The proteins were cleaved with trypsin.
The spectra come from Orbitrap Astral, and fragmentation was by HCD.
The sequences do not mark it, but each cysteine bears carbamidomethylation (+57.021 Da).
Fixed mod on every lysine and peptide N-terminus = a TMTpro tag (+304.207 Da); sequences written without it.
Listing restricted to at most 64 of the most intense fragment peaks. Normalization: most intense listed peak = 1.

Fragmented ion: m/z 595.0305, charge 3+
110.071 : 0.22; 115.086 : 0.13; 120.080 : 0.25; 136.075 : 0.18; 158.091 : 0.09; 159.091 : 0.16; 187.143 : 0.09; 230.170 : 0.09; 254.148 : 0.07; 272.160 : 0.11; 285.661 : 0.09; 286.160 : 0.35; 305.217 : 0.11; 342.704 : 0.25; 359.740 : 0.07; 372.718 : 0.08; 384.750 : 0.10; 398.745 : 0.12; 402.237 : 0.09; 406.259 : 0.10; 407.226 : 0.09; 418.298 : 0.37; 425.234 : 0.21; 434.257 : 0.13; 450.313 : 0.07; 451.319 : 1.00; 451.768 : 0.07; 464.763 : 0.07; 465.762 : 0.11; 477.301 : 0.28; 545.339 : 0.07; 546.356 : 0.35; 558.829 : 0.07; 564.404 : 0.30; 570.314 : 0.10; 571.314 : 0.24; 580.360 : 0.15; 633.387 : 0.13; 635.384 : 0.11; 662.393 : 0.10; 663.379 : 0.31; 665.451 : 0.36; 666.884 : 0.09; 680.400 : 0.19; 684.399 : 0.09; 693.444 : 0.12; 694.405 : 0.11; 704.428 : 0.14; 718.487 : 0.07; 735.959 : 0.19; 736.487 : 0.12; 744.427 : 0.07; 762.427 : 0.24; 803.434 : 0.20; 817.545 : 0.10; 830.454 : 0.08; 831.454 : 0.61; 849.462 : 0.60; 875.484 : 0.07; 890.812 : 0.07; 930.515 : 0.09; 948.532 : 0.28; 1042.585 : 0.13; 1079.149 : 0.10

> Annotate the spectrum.
451.319,y(1)
564.404,y(2)
665.451,y(3)
736.487,y(4)
418.298,b(1)
546.356,b(2)
762.427,b(4)
849.462,b(5)
948.532,b(6)
359.740,y(4)-18^2+
817.545,y(5)-18
744.427,b(4)-18
831.454,b(5)-18
930.515,b(6)-18
254.148,internal-VAT-18
272.160,internal-VAT
305.217,intact tag

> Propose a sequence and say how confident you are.
IQTDSVVATLK (prob. 99%)

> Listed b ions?
b1, b2, b4, b5 and b6.

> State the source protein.
Porphobilinogen deaminase (HMBS, P08397), residues 33 to 43.